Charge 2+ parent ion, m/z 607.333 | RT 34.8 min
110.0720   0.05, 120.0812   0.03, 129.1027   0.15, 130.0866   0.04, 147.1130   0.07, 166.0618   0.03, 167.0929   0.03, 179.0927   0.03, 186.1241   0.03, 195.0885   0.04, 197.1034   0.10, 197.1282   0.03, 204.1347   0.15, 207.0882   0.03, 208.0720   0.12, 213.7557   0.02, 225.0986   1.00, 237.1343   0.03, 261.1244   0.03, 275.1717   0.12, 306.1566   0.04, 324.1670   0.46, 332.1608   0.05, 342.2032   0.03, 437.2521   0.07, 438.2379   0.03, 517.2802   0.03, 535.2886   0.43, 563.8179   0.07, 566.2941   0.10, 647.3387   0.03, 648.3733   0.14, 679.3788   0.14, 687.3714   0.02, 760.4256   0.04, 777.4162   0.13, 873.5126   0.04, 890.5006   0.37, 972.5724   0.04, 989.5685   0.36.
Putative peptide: SHVLELPYAGK
Match probability: 0.99
Next best: n/a
Theoretical neutral mass: 1212.6503 Da; From protein: Leukocyte elastase inhibitor (serpinb1l1, F1R9A9); Position in protein: 219-229; Taxon: Danio rerio; Observed mass: 1212.651 Da; Order not shown by the fragments: none
Fragment assignments: 147.1130 = y1; 204.1347 = y2; 275.1717 = y3; 438.2379 = y4; 535.2886 = y5; 648.3733 = y6; 777.4162 = y7; 890.5006 = y8; 989.5685 = y9; 563.8179 = y10 2+; 225.0986 = b2; 324.1670 = b3; 437.2521 = b4; 566.2941 = b5; 679.3788 = b6; 129.1027 = y1-H2O; 130.0866 = y1-NH3; 186.1241 = y2-H2O; 207.0882 = b2-H2O; 306.1566 = b3-H2O; 197.1034 = a2; 237.1343 = int(HV); 261.1244 = int(PY); 332.1608 = int(PYA); 342.2032 = int(VLE); 110.0720 = Imm-H

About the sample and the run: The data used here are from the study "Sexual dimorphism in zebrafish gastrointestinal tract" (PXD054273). Taxon: Danio rerio. Conditions of this sample: material: gastrointestinal tract. Proteins were subjected to digestion with trypsin. Acquired on Q Exactive HF with HCD.